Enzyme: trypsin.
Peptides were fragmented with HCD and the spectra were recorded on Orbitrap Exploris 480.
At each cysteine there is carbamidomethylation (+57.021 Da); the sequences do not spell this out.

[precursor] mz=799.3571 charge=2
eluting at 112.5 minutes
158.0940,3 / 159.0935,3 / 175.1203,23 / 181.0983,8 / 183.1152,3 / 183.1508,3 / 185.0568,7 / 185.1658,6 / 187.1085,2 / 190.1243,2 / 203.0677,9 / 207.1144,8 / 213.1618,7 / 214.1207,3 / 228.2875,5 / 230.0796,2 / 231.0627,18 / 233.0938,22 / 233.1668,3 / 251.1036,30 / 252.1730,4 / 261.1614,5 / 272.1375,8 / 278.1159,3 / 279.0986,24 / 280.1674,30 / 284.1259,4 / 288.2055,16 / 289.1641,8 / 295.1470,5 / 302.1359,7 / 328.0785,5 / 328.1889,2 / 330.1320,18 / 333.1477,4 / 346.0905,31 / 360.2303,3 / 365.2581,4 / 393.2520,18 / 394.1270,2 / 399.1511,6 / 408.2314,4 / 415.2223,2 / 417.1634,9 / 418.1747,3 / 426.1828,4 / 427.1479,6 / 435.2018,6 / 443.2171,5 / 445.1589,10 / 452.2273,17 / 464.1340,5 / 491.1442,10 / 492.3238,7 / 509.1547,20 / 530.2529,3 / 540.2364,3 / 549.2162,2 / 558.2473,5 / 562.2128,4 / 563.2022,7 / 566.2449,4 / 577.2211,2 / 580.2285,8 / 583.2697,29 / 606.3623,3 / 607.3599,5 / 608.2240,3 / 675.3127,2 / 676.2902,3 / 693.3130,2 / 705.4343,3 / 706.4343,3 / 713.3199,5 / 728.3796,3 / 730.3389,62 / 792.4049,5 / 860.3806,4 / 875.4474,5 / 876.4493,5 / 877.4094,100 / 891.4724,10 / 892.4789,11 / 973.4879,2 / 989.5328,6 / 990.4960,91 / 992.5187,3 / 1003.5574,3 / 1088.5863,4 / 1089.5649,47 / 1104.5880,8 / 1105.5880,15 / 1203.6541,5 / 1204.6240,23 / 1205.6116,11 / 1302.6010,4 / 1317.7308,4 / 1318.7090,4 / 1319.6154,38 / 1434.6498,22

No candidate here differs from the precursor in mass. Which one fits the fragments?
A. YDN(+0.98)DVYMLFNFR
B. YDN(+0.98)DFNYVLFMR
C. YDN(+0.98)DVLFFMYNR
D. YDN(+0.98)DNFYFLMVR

Candidate C: YDN(+0.98)DVLFFMYNR. Matches among the b and y ions: 9 for A, 7 for B, 14 for C and 7 for D.

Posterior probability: 99%
Peak annotations: 158.0940 is y1-NH3 | 175.1203 is y1 | 185.1658 is int VL-CO | 203.0677 is int DN(+0.98)-CO | 213.1618 is int VL | 231.0627 is int DN(+0.98) | 233.1668 is int LF-CO | 251.1036 is a2 | 261.1614 is int LF | 272.1375 is y2-NH3 | 278.1159 is int YN | 279.0986 is b2 | 289.1641 is y2 | 295.1470 is int FF | 328.1889 is int DVL | 330.1320 is int N(+0.98)DV | 346.0905 is int DN(+0.98)D | 360.2303 is int VLF | 394.1270 is b3 | 408.2314 is int LFF | 435.2018 is y3-NH3 | 443.2171 is int N(+0.98)DVL | 445.1589 is int DN(+0.98)DV | 452.2273 is y3 | 491.1442 is b4-H2O | 509.1547 is b4 | 566.2449 is y4-NH3 | 580.2285 is a5 | 583.2697 is y4 | 608.2240 is b5 | 730.3389 is y5 | 860.3806 is y6-NH3 | 877.4094 is y6 | 990.4960 is y7 | 1089.5649 is y8 | 1302.6010 is y10-NH3 | 1319.6154 is y10 | 1434.6498 is y11